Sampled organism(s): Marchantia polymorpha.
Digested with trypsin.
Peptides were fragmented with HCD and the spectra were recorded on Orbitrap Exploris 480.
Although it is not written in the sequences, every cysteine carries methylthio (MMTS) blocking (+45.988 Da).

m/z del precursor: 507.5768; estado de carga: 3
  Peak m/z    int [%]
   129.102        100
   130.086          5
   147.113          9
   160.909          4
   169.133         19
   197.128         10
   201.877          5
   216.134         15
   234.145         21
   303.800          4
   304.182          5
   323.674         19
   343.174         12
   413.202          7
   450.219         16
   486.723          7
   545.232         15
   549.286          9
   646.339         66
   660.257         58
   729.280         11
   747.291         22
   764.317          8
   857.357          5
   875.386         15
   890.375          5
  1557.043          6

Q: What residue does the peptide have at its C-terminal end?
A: It is lysine (K).

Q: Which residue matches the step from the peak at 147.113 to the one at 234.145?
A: The difference is 87.032, which corresponds to serine (S), residue mass 87.032.

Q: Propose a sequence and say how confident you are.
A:
- RADSDDSKPVSESK - 0.99

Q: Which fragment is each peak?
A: 147.113 is y1, 234.145 is y2, 450.219 is y4, 549.286 is y5, 646.339 is y6, 323.674 is y6^2, 343.174 is b3, 545.232 is b5, 660.257 is b6, 747.291 is b7, 875.386 is b8, 486.723 is b9^2, 129.102 is y1-18, 130.086 is y1-17, 216.134 is y2-18, 729.280 is b7-18, 169.133 is int(PV-28), 197.128 is int(PV), 413.202 is int(PVSE)

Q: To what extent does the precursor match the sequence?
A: That is an error of -1.9 ppm, since the calculated m/z is 507.5778.

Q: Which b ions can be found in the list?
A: b3, b5, b6, b7, b8 and b9.

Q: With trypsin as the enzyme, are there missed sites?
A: The count is 1, after R1.